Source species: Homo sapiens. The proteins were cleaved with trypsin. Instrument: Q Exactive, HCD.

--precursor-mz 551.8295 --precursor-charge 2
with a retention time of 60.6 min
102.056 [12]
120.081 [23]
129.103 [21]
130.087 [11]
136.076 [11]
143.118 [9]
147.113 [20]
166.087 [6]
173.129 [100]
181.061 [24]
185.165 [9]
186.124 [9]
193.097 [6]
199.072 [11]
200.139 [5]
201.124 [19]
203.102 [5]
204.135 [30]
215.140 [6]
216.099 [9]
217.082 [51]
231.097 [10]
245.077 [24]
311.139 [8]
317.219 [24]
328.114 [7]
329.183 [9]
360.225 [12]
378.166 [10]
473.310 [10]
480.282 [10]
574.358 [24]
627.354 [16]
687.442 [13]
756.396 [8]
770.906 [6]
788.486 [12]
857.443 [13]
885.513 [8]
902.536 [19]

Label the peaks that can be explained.
129.103 is y1-H2O; 130.087 is y1-NH3; 147.113 is y1; 173.129 is a2; 201.124 is b2; 329.183 is internal-LNT; 360.225 is y3; 473.310 is y4; 574.358 is y5; 687.442 is y6; 788.486 is y7; 885.513 is y8-NH3; 902.536 is y8

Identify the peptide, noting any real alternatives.
SLNTLTLNVK
Conf.: very strong
Competing matches: n/a

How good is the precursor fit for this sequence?
Expected m/z 551.8270; deviation +4.6 ppm.

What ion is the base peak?
You are looking at a2 at m/z 173.129, which corresponds to the first 2 residues (SL), charge 1+, minus CO.